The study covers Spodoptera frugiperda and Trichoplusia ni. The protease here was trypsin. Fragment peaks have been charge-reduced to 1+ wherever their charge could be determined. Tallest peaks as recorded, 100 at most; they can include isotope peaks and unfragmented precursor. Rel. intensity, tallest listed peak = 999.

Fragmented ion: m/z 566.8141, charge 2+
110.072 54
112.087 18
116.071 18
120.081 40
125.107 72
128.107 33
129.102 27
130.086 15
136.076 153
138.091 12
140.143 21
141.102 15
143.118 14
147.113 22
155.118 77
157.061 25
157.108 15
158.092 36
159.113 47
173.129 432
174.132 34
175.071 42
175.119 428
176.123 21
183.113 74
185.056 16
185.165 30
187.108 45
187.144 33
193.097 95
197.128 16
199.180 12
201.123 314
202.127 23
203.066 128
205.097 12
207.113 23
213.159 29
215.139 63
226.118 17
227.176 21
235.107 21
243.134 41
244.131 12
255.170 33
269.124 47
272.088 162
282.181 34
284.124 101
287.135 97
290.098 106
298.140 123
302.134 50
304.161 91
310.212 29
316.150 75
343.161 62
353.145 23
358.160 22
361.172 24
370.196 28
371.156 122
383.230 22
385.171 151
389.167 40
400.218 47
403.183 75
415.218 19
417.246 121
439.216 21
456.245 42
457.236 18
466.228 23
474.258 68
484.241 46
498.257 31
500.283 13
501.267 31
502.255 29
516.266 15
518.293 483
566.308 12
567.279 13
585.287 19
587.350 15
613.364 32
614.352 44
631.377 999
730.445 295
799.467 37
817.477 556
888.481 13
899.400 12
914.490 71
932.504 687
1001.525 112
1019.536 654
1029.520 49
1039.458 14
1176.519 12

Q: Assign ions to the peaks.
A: 112.087: Imm-R-NH3 | 157.108: y1-H2O+ | 158.092: y1-NH3+ | 159.113: internal-SV-CO | 173.129: a2+ | 174.132: a2+ 13C | 175.071: internal-SD-CO | 175.119: y1+ | 176.123: y1+ 13C | 183.113: b2-H2O+ | 185.056: internal-SD-H2O | 185.165: internal-VL-CO | 187.108: internal-SV | 187.144: internal-LT-CO | 197.128: internal-LT-H2O | 201.123: b2+ | 202.127: b2+ 13C | 203.066: internal-SD | 213.159: internal-VL | 215.139: internal-LT | 243.134: internal-IE | 272.088: internal-SDS-H2O | 284.124: internal-DSV-H2O | 287.135: y2-NH3+ | 290.098: internal-SDS | 298.140: b3-H2O+ | 302.134: internal-DSV | 304.161: y2+ | 316.150: b3+ | 385.171: b4-H2O+ | 389.167: internal-SDSV | 400.218: y3-NH3+ | 403.183: b4+ | 415.218: internal-DSVL | 417.246: y3+ | 474.258: a5+ | 484.241: b5-H2O+ | 500.283: y4-H2O+ | 501.267: y4-NH3+ | 502.255: b5+ | 518.293: y4+ | 613.364: y5-H2O+ | 614.352: y5-NH3+ | 631.377: y5+ | 730.445: y6+ | 799.467: y7-H2O+ | 817.477: y7+ | 914.490: y8-H2O+ | 932.504: y8+ | 1001.525: y9-H2O+ | 1019.536: y9+

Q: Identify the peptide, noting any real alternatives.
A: LSDSVLTIER - 99%

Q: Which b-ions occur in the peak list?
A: b2, b3, b4 and b5.

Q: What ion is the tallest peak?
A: The peak at m/z 631.377 is y5+: the last 5 residues (LTIER), charge 1+.

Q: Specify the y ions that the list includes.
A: y1, y2, y3, y4, y5, y6, y7, y8 and y9.